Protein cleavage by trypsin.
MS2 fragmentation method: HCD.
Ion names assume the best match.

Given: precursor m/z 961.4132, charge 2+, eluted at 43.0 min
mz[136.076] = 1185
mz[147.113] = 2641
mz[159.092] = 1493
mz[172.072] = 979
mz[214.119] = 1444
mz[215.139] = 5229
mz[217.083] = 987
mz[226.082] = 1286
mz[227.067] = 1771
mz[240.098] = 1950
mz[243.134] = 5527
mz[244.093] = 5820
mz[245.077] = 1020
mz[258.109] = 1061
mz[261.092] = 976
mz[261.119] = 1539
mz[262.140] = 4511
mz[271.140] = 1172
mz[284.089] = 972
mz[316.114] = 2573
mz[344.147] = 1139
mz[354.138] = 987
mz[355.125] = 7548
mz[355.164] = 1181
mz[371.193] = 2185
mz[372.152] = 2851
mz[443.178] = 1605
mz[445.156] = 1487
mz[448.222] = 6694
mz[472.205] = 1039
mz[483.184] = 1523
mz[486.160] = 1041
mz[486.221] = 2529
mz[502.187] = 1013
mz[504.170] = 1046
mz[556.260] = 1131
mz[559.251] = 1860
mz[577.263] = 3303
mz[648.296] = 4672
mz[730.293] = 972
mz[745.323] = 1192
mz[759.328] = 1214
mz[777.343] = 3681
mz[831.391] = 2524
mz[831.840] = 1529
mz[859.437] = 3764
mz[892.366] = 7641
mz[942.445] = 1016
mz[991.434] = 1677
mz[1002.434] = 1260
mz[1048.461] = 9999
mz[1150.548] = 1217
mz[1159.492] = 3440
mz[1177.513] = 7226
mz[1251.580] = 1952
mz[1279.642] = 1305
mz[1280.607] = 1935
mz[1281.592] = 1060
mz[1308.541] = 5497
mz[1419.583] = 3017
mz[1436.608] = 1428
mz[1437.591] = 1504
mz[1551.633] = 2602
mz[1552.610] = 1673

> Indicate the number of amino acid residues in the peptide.
16 residues.

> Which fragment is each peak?
147.11 = y1 +K, 262.14 = y2 +D, 448.22 = y3 +W, 577.26 = y4 +E, 648.30 = y5 +A, 777.34 = y6 +E, 892.37 = y7 +D, 991.43 = y8 +V, 1048.46 = y9 +G, 1177.51 = y10 +E, 1308.54 = y11 +M, 1436.61 = y12 +Q, 1551.63 = y13 +D, 243.13 = b2 +LE, 371.19 = b3 +Q, 486.22 = b4 +D, 745.32 = b6 +QM, 559.25 = y4-18, 759.33 = y6-18, 1159.49 = y10-18, 1419.58 = y12-17, 831.84 = y14-17^2+, 215.14 = a2, 217.08 = int. DE-28, 227.07 = int. DE-18, 240.10 = int. EQ-18, 244.09 = int. QD, 245.08 = int. DE, 258.11 = int. EQ, 261.09 = int. ME, 316.11 = int. DEA, 344.15 = int. VDE, 372.15 = int. QDQ, 445.16 = int. DEAE, 159.09 = immonium W

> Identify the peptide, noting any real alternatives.
LEQDQMEGVDEAEWDK - 99%

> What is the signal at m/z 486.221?
m/z 486.221 is identified as b4, representing the first 4 residues (LEQD), charge 1+.

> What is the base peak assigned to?
At m/z 1048.461: y9, corresponding to the last 9 residues (GVDEAEWDK), charge 1+.

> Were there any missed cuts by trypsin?
None.

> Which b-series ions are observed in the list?
b2, b3, b4 and b6.